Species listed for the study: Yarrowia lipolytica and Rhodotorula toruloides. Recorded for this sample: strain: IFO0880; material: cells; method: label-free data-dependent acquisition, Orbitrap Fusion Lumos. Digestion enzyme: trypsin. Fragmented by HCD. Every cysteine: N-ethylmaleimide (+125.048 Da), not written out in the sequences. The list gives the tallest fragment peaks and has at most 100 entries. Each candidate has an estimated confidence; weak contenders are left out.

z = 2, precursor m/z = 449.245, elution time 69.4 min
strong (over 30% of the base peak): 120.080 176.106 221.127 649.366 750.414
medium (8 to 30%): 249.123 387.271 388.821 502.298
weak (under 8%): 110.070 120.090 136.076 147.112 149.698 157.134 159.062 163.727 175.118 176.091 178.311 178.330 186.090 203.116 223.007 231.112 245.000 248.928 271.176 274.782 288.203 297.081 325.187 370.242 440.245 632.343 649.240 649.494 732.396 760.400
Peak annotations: 175.118: y1 +R, 288.203: y2 +L, 387.271: y3 +V, 502.298: y4 +D, 649.366: y5 +F, 325.187: y5^2, 750.414: y6 +T, 249.123: b2 +FT, 271.176: y2-NH3, 370.242: y3-NH3, 632.343: y5-NH3, 732.396: y6-H2O, 231.112: b2-H2O, 221.127: a2, 120.080: F immonium
Call: FTFDVLR (very high, 99%)
Elemental formula: C43H64N10O11 | Backbone bonds with an ion: 6 of 6 | Precursor neutral mass: 896.475 Da | Stretches of unproven order: none